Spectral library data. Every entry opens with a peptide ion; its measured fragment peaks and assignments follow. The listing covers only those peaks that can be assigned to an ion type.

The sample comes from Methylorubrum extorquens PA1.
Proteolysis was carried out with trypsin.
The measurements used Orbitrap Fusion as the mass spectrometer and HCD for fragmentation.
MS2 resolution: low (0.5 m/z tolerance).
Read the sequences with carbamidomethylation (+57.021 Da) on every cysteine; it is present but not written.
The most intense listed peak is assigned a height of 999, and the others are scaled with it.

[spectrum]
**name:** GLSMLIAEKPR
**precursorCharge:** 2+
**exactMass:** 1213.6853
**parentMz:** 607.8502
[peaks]
143.2[638][a2] 171.1[422][b2] 240.2[123][b3-H2O] 258.1[369][b3] 272.2[122][y2] 357.4[229][y6^2] 371.1[270][b4-H2O] 389.1[148][b4] 400.4[359][y3] 413.8[293][y7^2]
474.3[110][a5] 484.3[126][b5-H2O] 502.3[173][b5] 522.7[239][y9^2] 529.4[248][y4] 598.8[122][precursor-H2O^2] 600.4[999][y5] 686.3[355][b7] 713.6[831][y6] 714.5[225][y6 isotope]
826.7[525][y7] 957.5[174][y8] 1044.7[152][y9]
Confidence in the match: 0.99